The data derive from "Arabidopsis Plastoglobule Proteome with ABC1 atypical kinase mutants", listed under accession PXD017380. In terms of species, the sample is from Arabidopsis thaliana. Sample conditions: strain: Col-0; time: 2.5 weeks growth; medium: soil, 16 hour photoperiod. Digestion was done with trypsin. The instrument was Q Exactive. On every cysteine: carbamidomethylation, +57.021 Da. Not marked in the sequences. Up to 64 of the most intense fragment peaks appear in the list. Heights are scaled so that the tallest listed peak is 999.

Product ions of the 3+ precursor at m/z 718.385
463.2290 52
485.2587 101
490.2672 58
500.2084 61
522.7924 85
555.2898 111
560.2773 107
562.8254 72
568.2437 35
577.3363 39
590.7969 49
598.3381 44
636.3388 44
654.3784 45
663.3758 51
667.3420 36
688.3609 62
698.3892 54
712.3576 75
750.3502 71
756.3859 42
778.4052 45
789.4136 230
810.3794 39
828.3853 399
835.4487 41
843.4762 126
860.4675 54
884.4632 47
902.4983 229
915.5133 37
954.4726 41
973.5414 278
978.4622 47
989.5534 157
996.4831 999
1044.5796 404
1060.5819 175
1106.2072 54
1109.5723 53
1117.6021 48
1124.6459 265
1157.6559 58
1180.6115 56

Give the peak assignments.
y4 (560.28) | y5 +K (688.36) | y6 +T (789.41) | y7 +L (902.50) | y8 +A (973.54) | y9 +A (1044.58) | y9++ (522.79) | y10 +I (1157.66) | y12++ +PA (663.38) | y14++ +DD (778.41) | y17+++ +THI (636.34) | b4 (485.26) | b5 +I (598.34) | b7 +DD (828.39) | b8++ +P (463.23) | b9 +A (996.48) | b10 +I (1109.57) | b10++ (555.29) | b11 +A (1180.61) | b11++ (590.80) | y12-H2O++ (654.38) | b7-H2O (810.38) | b9-H2O (978.46)

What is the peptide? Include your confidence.
FVTHIDDPAIAALTKYYSK
Confidence: 99%